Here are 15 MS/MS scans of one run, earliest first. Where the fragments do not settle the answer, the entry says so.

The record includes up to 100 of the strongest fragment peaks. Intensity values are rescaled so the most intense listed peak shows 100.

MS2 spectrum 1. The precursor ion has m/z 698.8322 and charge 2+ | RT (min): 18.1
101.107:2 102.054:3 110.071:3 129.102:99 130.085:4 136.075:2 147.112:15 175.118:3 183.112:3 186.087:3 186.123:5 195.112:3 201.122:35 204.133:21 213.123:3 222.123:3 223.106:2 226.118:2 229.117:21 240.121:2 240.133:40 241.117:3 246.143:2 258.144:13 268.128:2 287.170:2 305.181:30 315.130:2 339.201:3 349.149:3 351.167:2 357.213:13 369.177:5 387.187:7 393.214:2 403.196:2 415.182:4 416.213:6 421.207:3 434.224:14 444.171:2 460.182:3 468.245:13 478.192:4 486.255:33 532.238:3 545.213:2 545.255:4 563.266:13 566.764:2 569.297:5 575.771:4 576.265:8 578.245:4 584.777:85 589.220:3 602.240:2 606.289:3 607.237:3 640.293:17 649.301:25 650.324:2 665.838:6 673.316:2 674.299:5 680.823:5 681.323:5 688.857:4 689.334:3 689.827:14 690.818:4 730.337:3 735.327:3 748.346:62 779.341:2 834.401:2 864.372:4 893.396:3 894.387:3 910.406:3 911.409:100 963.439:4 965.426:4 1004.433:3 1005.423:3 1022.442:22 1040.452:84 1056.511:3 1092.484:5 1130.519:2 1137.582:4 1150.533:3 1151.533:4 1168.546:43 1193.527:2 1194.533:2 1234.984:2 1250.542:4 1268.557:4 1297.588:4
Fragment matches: 911.409 = y8 | 129.102 = y1-H2O | 584.777 = y10(2+) | 1040.452 = y9 | 748.346 = y7 | 1168.546 = y10 | 240.133 = internal EK-H2O | 201.122 = a2 | 486.255 = b4 | 305.181 = y3 | 649.301 = y11(2+) | 1022.442 = y9-H2O | 229.117 = b2 | 204.133 = y2 | 640.293 = y11-H2O(2+) | 147.112 = y1 | 689.827 = precursor-H2O(2+) | 434.224 = y4 | 468.245 = b4-H2O | 563.266 = y5 | 258.144 = internal EK | 357.213 = b3 | 576.265 = y10-NH3(2+) | 387.187 = internal EKE | 416.213 = y4-H2O | 369.177 = internal EKE-H2O | 1092.484 = b9 | 186.123 = y2-H2O | 674.299 = y6-NH3 | 130.085 = y1-NH3 | 575.771 = y10-H2O(2+) | 478.192 = internal EYGQ | 963.439 = b8 | 545.255 = y5-H2O | 1297.588 = y11 | 1250.542 = b11 | 1151.533 = y10-H2O isotope | 186.087 = internal GQ | 730.337 = y7-H2O | 339.201 = b3-H2O | 893.396 = y8-H2O | 349.149 = internal YGQ | 102.054 = Imm-E | 1150.533 = y10-H2O | 421.207 = internal KEY | 894.387 = y8-NH3 | 403.196 = internal KEY-H2O | 315.130 = internal GQE | 673.316 = y6-H2O | 834.401 = b7 | 444.171 = internal GQEE | 101.107 = Imm-K | 1194.533 = b10 isotope | 287.170 = y3-H2O | 1193.527 = b10 | 136.075 = Imm-Y
Likeliest peptide: VEKEYGQEETGK
Certainty: 99%
Modifications: none
Chemical formula: C59H93N15O24

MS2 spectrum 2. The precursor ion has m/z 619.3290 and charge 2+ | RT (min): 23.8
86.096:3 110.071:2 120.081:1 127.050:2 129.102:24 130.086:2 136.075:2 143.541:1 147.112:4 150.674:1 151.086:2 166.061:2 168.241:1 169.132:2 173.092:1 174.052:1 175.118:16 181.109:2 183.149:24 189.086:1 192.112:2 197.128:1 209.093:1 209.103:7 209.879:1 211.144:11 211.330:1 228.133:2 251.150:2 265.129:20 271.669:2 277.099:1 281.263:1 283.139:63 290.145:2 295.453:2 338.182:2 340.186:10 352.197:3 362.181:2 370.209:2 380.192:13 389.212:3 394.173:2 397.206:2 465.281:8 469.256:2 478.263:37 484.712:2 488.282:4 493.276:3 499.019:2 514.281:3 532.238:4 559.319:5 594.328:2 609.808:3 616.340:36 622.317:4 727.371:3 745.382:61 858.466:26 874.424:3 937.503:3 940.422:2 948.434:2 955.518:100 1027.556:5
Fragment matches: 955.518 = y9 | 283.139 = b3 | 745.382 = y7 | 478.263 = y9(2+) | 616.340 = y6 | 858.466 = y8 | 183.149 = internal PI-CO | 265.129 = b3-H2O | 175.118 = y1 | 380.192 = b4 | 211.144 = internal PI | 340.186 = internal PIE | 465.281 = a5 | 559.319 = y5 | 622.317 = b6 | 488.282 = y4 | 493.276 = b5 | 727.371 = y7-H2O | 389.212 = y3 | 937.503 = y9-H2O | 86.096 = Imm-L/I | 352.197 = a4 | 397.206 = internal PIEG | 127.050 = a2 | 290.145 = y2 | 469.256 = y9-H2O(2+) | 228.133 = internal GAV | 362.181 = b4-H2O
Likeliest peptide: N(-nh3)GKPIEGAVVDR
Certainty: 65%

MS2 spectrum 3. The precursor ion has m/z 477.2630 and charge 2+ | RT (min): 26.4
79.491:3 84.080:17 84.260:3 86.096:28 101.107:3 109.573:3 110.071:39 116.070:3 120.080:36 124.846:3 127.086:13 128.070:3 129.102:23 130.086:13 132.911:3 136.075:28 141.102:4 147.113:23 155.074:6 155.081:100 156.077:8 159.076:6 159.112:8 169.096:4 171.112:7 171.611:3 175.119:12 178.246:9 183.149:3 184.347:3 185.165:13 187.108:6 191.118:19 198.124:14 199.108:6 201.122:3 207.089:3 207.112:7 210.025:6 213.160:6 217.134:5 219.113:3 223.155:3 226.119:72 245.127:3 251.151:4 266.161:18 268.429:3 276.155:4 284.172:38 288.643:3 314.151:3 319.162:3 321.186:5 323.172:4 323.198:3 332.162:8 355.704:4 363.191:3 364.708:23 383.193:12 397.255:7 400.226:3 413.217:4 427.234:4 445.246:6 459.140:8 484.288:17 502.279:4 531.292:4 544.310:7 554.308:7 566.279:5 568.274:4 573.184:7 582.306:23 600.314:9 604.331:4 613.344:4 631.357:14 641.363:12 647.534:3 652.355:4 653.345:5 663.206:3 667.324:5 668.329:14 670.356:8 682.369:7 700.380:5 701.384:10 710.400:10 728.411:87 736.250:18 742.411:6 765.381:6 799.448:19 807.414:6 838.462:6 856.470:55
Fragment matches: 155.081 = b2 | 728.411 = y6 | 226.119 = b3 | 856.470 = y8 | 110.071 = Imm-H | 284.172 = y2 | 120.080 = Imm-F | 86.096 = Imm-L/I | 364.708 = y6(2+) | 129.102 = y1-H2O | 582.306 = internal PFSLH | 147.113 = y1 | 799.448 = y7 | 266.161 = y2-H2O | 84.080 = Imm-K-NH3 | 484.288 = y4 | 631.357 = y5 | 198.124 = a3 | 127.086 = a2 | 130.086 = y1-NH3 | 710.400 = y6-H2O | 332.162 = internal PFS | 670.356 = b7 | 397.255 = y3 | 807.414 = b8 | 838.462 = y8-H2O | 445.246 = internal PFSL | 217.134 = internal PF-CO | 141.102 = internal AP-CO | 355.704 = y6-H2O(2+) | 323.172 = b4 | 169.096 = internal AP | 251.151 = internal LH | 613.344 = y5-H2O | 314.151 = internal PFS-H2O | 245.127 = internal PF | 400.226 = y7(2+) | 101.107 = Imm-K | 223.155 = internal LH-CO | 201.122 = internal SL
Likeliest peptide: PGAPFSLHK
Certainty: 99%
Modifications: none
Chemical formula: C45H68N12O11

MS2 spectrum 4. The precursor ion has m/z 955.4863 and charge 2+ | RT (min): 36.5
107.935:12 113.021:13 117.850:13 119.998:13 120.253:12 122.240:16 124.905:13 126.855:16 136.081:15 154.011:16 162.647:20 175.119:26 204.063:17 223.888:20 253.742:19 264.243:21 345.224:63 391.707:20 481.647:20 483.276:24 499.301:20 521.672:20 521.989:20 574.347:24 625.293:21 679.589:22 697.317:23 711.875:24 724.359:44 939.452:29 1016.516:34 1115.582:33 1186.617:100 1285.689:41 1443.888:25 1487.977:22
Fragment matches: 1186.617 = y13 | 345.224 = y3 | 724.359 = b7 | 1285.689 = y14 | 1016.516 = y11 | 1115.582 = y12 | 175.119 = y1 | 711.875 = y15(2+) | 625.293 = b6
Likeliest peptide: DTGITHVAVAGGVSANN(deam)GLR
Certainty: 90%
Modifications: deamidation on N17
Chemical formula: C79H132N26O29
From protein: tRNA N6-adenosine threonylcarbamoyltransferase (tsaD, A0A1P8JN49)

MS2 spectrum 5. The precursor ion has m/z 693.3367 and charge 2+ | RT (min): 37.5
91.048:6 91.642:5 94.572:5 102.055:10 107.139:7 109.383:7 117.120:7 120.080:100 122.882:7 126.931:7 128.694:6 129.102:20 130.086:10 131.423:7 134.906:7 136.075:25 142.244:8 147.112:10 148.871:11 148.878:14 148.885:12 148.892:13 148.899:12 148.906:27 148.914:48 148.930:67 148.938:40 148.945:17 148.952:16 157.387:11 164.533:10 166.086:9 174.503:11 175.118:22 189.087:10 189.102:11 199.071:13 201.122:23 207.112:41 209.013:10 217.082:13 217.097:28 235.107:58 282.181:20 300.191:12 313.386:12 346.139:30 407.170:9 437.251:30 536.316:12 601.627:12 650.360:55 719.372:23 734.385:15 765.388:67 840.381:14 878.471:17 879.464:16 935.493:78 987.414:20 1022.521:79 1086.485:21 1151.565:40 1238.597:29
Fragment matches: 120.080 = Imm-F | 1022.521 = y9 | 935.493 = y8 | 765.388 = y6 | 235.107 = b2 | 650.360 = y5 | 207.112 = a2 | 1151.565 = y10 | 437.251 = y3 | 346.139 = b3-H2O | 1238.597 = y11 | 217.097 = b2-H2O | 136.075 = Imm-Y | 175.118 = y1 | 878.471 = y7 | 199.071 = internal SE-H2O | 217.082 = internal SE | 536.316 = y4 | 189.087 = internal SE-CO | 102.055 = Imm-E
Likeliest peptide: FSESGLN(deam)NVYVR
Certainty: 98%
Modifications: deamidation on N7
Chemical formula: C61H92N16O21

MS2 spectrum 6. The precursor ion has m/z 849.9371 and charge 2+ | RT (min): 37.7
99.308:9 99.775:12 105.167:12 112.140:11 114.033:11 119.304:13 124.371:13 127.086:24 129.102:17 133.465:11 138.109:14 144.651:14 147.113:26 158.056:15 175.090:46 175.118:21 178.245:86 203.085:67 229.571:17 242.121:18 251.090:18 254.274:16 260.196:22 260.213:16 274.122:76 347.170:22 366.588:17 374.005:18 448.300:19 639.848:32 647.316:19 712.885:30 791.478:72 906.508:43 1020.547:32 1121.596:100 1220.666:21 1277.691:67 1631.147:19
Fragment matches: 1121.596 = y10 | 274.122 = b3 | 791.478 = y7 | 203.085 = b2 | 1277.691 = y12 | 175.090 = a2 | 906.508 = y8 | 1020.547 = y9 | 712.885 = y13(2+) | 147.113 = y1 | 347.170 = internal FAQ | 260.196 = y2 | 1220.666 = y11 | 129.102 = y1-H2O
Likeliest peptide: AMAFGVTNDGKFAQIK isolated at M+1
Certainty: 99%
Modifications: none
Chemical formula: C76H120N20O22S

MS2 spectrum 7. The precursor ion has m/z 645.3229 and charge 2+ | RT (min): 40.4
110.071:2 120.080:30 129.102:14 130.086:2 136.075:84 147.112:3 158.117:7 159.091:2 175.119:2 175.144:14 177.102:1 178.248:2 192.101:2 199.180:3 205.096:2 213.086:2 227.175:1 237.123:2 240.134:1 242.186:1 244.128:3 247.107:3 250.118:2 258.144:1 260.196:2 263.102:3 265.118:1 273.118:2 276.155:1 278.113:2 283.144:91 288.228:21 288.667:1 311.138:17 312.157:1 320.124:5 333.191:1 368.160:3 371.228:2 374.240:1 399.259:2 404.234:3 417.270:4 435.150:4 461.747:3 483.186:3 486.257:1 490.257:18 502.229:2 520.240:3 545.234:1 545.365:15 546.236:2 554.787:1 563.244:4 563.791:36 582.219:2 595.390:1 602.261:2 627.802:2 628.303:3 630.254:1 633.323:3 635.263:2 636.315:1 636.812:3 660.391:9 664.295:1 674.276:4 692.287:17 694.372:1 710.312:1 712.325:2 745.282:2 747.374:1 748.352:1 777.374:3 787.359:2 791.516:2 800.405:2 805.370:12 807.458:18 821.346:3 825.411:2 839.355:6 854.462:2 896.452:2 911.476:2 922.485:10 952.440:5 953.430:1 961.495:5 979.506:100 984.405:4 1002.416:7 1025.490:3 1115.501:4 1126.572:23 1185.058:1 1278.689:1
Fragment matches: 979.506 = y8 | 283.144 = a2 | 136.075 = Imm-Y | 563.791 = y9(2+) | 120.080 = Imm-F | 1126.572 = y9 | 807.458 = y6 | 490.257 = y8(2+) | 311.138 = b2 | 545.365 = y4 | 129.102 = y1-H2O | 922.485 = y7 | 660.391 = y5 | 320.124 = internal FGD | 961.495 = y8-H2O | 435.150 = internal GDFD | 483.186 = b4 | 147.112 = y1 | 368.160 = b3 | 461.747 = y7(2+) | 263.102 = internal DF | 636.812 = precursor-NH3(2+) | 404.234 = y6(2+) | 520.240 = internal DFDK(me) | 205.096 = internal FG | 399.259 = internal K(me)E(me)L | 130.086 = y1-NH3 | 745.282 = b6 | 602.261 = a5 | 260.196 = y2 | 554.787 = y9-H2O(2+) | 636.315 = precursor-H2O(2+) | 177.102 = internal FG-CO | 258.144 = internal DK(me) | 242.186 = y2-H2O | 630.254 = b5
Likeliest peptide: YFGDFDK(me)E(me)LK
Certainty: 85%
Modifications: methylation on K7 and methylation on E8
Chemical formula: C62H88N12O18

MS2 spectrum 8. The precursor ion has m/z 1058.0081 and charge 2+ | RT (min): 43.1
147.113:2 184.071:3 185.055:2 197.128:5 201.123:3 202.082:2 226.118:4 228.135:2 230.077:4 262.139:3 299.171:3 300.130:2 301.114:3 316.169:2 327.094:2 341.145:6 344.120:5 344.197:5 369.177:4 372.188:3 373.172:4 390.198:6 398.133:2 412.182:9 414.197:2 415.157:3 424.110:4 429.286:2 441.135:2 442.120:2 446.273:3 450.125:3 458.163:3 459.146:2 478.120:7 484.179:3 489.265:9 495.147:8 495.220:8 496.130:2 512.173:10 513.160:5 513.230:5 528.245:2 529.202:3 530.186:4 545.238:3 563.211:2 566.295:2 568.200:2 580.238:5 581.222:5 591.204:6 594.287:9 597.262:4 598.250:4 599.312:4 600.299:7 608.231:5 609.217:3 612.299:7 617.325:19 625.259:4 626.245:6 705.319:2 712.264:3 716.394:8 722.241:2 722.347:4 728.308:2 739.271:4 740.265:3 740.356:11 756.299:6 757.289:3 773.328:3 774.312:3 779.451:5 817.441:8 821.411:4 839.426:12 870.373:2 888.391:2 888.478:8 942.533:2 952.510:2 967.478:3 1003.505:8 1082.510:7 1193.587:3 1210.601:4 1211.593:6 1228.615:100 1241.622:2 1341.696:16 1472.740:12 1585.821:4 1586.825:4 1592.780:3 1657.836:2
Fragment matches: 1228.615 = y11 | 617.325 = y5 | 1341.696 = y12 | 1472.740 = y13 | 512.173 = b5-H2O | 489.265 = y4 | 412.182 = internal PQDA | 817.441 = y7 | 888.478 = y8 | 1003.505 = y9 | 716.394 = y6 | 600.299 = y5-NH3 | 612.299 = internal PQDATV | 626.245 = b6-NH3 | 1211.593 = y11-NH3 | 390.198 = y3 | 756.299 = b7-H2O | 341.145 = internal PQD | 344.120 = b3 | 513.160 = b5-NH3 | 513.230 = internal PQDAT | 1586.825 = y14 isotope | 373.172 = y3-NH3 | 530.186 = b5 | 1210.601 = y11-H2O | 599.312 = y5-H2O | 230.077 = b2 | 625.259 = b6-H2O | 1585.821 = y14 | 226.118 = internal PQ | 301.114 = internal NN(deam)A | 757.289 = b7-NH3 | 372.188 = y3-H2O | 262.139 = y2 | 774.312 = b7 | 201.123 = internal TV | 327.094 = b3-NH3 | 414.197 = internal NN(deam)AL | 147.113 = y1 | 316.169 = internal ALM | 459.146 = b4 | 442.120 = b4-NH3 | 870.373 = b8-NH3 | 228.135 = internal VQ | 202.082 = a2 | 441.135 = b4-H2O
Likeliest peptide: NDNN(deam)ALMIPQDATVQVQDK
Certainty: 95%
Modifications: deamidation on N4
Chemical formula: C87H143N25O34S

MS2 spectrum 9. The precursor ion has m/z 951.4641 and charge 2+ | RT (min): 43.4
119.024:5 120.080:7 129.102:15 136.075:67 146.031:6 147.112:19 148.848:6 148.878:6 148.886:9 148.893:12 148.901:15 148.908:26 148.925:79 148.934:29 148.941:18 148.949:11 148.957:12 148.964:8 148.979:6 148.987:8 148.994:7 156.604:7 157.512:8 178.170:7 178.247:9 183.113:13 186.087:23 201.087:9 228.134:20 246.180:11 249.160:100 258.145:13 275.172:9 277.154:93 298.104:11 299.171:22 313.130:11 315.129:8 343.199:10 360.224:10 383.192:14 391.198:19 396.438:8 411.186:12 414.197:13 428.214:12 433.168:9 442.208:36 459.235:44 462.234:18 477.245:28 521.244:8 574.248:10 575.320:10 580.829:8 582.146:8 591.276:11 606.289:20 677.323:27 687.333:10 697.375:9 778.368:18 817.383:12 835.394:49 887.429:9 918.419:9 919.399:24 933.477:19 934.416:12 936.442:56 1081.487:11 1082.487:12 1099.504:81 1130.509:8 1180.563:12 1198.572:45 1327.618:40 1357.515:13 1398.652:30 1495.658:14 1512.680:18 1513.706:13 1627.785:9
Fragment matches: 249.160 = a2 | 277.154 = b2 | 1099.504 = y9 | 136.075 = Imm-Y | 936.442 = y8 | 835.394 = y7 | 1198.572 = y10 | 459.235 = y3-H2O | 1327.618 = y11 | 1398.652 = y12 | 477.245 = y3 | 677.323 = y5 | 186.087 = internal NA | 299.171 = internal LNA | 606.289 = y4 | 228.134 = internal LN | 391.198 = internal YLN | 147.112 = y1 | 778.368 = y6 | 1512.680 = y13 | 462.234 = internal YLNA | 129.102 = y1-H2O | 1495.658 = y13-NH3 | 414.197 = internal NAEV | 258.145 = y2-NH3 | 1082.487 = y9-NH3 | 428.214 = internal LNAE | 1180.563 = y10-H2O | 817.383 = y7-H2O | 1081.487 = y9-H2O | 591.276 = y10-NH3(2+) | 687.333 = b6-NH3 | 575.320 = b5 | 275.172 = y2 | 201.087 = internal AE | 315.129 = internal NAE
Likeliest peptide: LYLNAEVYTGTAEW(ox)QK
Certainty: 90%
Modifications: oxidation on W14
Chemical formula: C87H128N20O28

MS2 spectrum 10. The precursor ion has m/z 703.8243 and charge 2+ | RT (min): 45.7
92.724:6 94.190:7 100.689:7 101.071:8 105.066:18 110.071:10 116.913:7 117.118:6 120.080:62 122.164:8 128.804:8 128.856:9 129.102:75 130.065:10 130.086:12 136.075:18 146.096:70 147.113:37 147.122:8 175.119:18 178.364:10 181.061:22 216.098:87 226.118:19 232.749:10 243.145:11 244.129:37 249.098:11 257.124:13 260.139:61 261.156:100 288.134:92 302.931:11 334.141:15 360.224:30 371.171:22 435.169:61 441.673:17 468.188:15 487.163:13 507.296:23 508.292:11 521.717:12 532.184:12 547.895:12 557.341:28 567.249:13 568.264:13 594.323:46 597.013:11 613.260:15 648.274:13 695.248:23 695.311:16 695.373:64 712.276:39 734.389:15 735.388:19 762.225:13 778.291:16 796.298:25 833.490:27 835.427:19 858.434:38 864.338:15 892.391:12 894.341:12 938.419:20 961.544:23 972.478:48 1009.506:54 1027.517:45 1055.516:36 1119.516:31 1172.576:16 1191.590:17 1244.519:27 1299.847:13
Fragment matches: 261.156 = y2 | 288.134 = b2 | 129.102 = y1-H2O | 146.096 = a1 | 695.373 = y6 | 120.080 = Imm-F | 435.169 = b3 | 260.139 = a2 | 972.478 = y8 | 594.323 = y5 | 712.276 = b5 | 858.434 = y7 | 147.113 = y1 | 244.129 = y2-NH3 | 1055.516 = y9-CH4SO | 1119.516 = y9 | 360.224 = y3 | 796.298 = b6-NH3 | 507.296 = y4 | 695.248 = b5-NH3 | 371.171 = b3-CH4SO | 136.075 = Imm-Y | 695.311 = precursor-NH3(2+) | 648.274 = b5-CH4SO | 130.086 = y1-NH3 | 532.184 = b4-NH3 | 243.145 = y2-H2O
Likeliest peptide: (+26)-FNM(ox)NYTSFVNK
Certainty: 85%
Modifications: an acetaldehyde adduct on the N-terminus and oxidation on M3

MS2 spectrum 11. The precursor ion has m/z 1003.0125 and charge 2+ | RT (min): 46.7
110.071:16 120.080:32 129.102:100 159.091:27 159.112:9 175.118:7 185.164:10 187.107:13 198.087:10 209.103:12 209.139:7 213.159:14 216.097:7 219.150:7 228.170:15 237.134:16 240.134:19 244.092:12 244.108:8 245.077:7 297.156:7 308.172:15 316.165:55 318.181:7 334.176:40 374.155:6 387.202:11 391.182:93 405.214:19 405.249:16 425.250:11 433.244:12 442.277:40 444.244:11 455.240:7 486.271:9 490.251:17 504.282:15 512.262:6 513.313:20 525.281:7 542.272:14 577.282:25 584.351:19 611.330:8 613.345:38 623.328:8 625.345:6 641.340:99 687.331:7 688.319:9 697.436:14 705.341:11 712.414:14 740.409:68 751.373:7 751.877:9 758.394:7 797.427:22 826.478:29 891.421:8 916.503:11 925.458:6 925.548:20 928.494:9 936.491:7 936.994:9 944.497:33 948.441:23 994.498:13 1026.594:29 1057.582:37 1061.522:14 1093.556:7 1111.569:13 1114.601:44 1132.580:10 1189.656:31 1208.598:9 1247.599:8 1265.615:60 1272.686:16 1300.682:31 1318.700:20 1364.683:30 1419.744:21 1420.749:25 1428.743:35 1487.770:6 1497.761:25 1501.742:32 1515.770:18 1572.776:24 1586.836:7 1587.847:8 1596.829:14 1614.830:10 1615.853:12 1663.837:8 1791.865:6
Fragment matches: 641.340 = b6 | 391.182 = y3 | 740.409 = b7 | 1265.615 = y11 | 316.165 = b3-H2O | 1114.601 = b11 | 334.176 = b3 | 613.345 = a6 | 1057.582 = b10 | 1428.743 = b13 | 944.497 = b9 | 1501.742 = y13 | 120.080 = Imm-F | 1300.682 = b12 | 1364.683 = y12 | 159.091 = Imm-W | 577.282 = y5 | 1497.761 = b14-H2O | 1572.776 = y14 | 948.441 = y8 | 797.427 = b8 | 405.214 = internal SFVA | 1515.770 = b14 | 490.251 = y4 | 405.249 = a4 | 237.134 = internal HV | 110.071 = Imm-H | 1272.686 = a12 | 228.170 = internal VK | 504.282 = b5 | 308.172 = internal VAH | 1596.829 = b15-H2O | 1061.522 = y9 | 712.414 = a7 | 994.498 = precursor-NH3(2+) | 187.107 = b2 | 209.103 = internal AH | 433.244 = b4 | 705.341 = y6 | 444.244 = internal SVKE | 916.503 = a9 | 1614.830 = b15 | 198.087 = internal QS-H2O | 751.877 = y13(2+) isotope | 688.319 = y6-NH3 | 936.994 = b17(2+) isotope | 1208.598 = y10 | 159.112 = a2 | 486.271 = b5-H2O | 1247.599 = y11-H2O | 244.108 = internal GW | 891.421 = y7 | 1587.847 = a15 isotope | 623.328 = b6-H2O | 751.373 = y13(2+) | 936.491 = b17(2+) | 245.077 = y2-H2O | 1586.836 = a15 | 687.331 = y6-H2O | 758.394 = b14(2+) | 318.181 = internal FVA | 216.097 = internal QS | 209.139 = internal HV-CO | 455.240 = internal FVAH | 1487.770 = a14 | 374.155 = y3-NH3
Likeliest peptide: VSFVAHVGFLGWQSVKED
Certainty: 99%
Modifications: none
Chemical formula: C94H137N23O26

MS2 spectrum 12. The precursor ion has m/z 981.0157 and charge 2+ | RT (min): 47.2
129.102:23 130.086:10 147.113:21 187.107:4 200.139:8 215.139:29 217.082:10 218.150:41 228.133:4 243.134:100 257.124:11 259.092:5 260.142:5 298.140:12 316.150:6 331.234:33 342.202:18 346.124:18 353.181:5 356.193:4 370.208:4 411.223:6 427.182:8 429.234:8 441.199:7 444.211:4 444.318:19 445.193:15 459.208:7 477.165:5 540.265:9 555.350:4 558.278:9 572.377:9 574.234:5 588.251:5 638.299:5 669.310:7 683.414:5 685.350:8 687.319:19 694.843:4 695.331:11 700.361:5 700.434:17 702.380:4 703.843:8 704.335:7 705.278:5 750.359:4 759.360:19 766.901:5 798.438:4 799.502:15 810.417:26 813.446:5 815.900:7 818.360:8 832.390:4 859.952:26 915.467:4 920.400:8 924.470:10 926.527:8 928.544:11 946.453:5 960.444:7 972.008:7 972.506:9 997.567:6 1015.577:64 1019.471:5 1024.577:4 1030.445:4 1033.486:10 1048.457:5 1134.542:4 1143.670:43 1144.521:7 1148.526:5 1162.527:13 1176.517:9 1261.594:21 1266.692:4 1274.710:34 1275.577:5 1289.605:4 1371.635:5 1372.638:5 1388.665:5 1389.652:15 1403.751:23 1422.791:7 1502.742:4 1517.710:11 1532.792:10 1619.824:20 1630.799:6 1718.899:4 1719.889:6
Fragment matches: 243.134 = b2 | 1015.577 = y9 | 1143.670 = y10 | 218.150 = y2 | 1274.710 = y11 | 331.234 = y3 | 215.139 = a2 | 810.417 = y14(2+) | 859.952 = y15(2+) | 129.102 = y1-H2O | 1403.751 = y12 | 1261.594 = b11 | 147.113 = y1 | 1619.824 = y14 | 687.319 = b6 | 444.318 = y4 | 759.360 = b13(2+) | 342.202 = b3 | 346.124 = internal SEE | 700.434 = y6 | 1389.652 = b12 | 799.502 = y7 | 445.193 = internal EVSE | 1162.527 = b10 | 298.140 = internal EVS-H2O | 1517.710 = b13 | 257.124 = internal QQ | 695.331 = b12(2+) | 928.544 = y8 | 217.082 = internal SE | 130.086 = y1-NH3 | 1033.486 = b9 | 1532.792 = y13 | 924.470 = y16(2+) | 972.506 = precursor-NH3(2+) | 558.278 = b5 | 572.377 = y5 | 540.265 = b5-H2O | 818.360 = b7 | 429.234 = b4 | 200.139 = y2-H2O | 669.310 = b6-H2O | 815.900 = b14(2+) | 1144.521 = b10-H2O | 972.008 = precursor-H2O(2+) | 1630.799 = b14 | 411.223 = b4-H2O | 1719.889 = y15 isotope | 997.567 = y9-H2O | 316.150 = internal EVS | 683.414 = y6-NH3 | 260.142 = internal MK | 259.092 = internal EE | 946.453 = b8 | 766.901 = y13(2+) | 477.165 = internal SEEM | 1372.638 = b12-NH3 | 1371.635 = b12-H2O | 555.350 = y5-NH3 | 1718.899 = y15 | 228.133 = internal VQ | 915.467 = y16-H2O(2+) | 702.380 = y12(2+) | 750.359 = b13-H2O(2+) | 187.107 = internal VS | 356.193 = internal VQQ | 370.208 = internal QQL | 444.211 = internal SEVQ
Likeliest peptide: IEVSEEMKSEVQQLLAK
Certainty: 99%
Modifications: none
Chemical formula: C84H145N21O30S

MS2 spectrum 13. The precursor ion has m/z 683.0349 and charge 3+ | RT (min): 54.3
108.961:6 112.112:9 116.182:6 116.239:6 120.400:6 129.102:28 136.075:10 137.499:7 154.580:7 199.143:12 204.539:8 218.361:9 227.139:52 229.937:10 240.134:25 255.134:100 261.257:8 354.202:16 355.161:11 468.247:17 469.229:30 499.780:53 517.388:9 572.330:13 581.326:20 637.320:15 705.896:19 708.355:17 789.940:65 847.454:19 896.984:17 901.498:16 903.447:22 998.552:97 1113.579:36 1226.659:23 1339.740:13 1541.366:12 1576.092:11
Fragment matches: 255.134 = b2 | 998.552 = y8 | 789.940 = y14(2+) | 499.780 = y8(2+) | 227.139 = a2 | 1113.579 = y9 | 469.229 = b4 | 240.134 = internal PAA | 1226.659 = y10 | 581.326 = internal PAALLD | 847.454 = y15(2+) | 705.896 = y12(2+) | 896.984 = y16(2+) | 708.355 = b7 | 354.202 = b3 | 901.498 = y7 | 637.320 = b6 | 1339.740 = y11 | 572.330 = y4 | 355.161 = internal DPAA | 112.112 = a1
Likeliest peptide: (+26)-IDVDPAALLDPSNKFHLR
Certainty: 90%
Modifications: an acetaldehyde adduct on the N-terminus

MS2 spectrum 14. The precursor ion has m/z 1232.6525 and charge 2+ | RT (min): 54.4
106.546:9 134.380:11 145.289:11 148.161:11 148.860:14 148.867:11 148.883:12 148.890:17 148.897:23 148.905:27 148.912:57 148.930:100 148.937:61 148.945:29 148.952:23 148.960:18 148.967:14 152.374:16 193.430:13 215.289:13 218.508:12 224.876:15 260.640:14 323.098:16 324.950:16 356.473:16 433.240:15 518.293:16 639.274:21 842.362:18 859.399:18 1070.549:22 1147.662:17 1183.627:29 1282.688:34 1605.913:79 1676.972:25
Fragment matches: 1605.913 = y16 | 1282.688 = y13 | 1183.627 = y12 | 1676.972 = y17 | 1070.549 = y11 | 859.399 = b10 | 842.362 = b10-NH3 | 518.293 = y5
Likeliest peptide: GGSSLNASNAPLIVID(-h2o)GVALDNTGVK
Certainty: 20%
Lower-ranked matches: GGSSLNASNAPLIVIDGVALD(-h2o)NTGVK - 15%
The fragments leave the site open.

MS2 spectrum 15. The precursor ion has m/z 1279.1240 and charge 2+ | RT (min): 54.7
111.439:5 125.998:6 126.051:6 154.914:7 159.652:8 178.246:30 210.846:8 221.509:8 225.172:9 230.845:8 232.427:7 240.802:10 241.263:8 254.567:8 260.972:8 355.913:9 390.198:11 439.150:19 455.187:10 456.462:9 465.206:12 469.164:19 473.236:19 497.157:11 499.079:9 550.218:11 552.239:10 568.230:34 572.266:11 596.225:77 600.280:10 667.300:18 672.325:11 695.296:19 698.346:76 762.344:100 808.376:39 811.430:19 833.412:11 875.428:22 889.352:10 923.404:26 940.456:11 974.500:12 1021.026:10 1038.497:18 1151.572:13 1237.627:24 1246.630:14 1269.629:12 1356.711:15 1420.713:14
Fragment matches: 762.344 = y7 | 596.225 = b6 | 698.346 = y7-CH4SO | 808.376 = b8 | 568.230 = a6 | 923.404 = b9 | 875.428 = y8 | 469.164 = a5 | 695.296 = b7 | 473.236 = y5-CH4SO | 811.430 = y8-CH4SO | 667.300 = a7 | 1038.497 = y9 | 1356.711 = y13-CH4SO | 1420.713 = y13 | 1151.572 = y10 | 974.500 = y9-CH4SO | 497.157 = b5 | 390.198 = y4
Likeliest peptide: QSAADVVLDITPTAIYLPQM(ox)GGEK, carrying an aluminium ion in place of three protons (+23.958 Da) at an undetermined site
Certainty: 40%

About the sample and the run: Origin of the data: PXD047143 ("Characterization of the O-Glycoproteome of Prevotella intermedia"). The sample under study is from Prevotella intermedia ATCC 25611 = DSM 20706. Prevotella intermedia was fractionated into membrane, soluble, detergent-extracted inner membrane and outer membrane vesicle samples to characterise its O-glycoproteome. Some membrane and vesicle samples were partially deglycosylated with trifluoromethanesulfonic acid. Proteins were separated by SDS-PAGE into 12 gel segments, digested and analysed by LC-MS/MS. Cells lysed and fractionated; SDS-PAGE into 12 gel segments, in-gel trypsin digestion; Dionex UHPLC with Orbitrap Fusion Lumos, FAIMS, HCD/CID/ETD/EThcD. Experimental condition: strain: ATCC 25611. Cleaved with trypsin. Spectrometer: Orbitrap Fusion Lumos.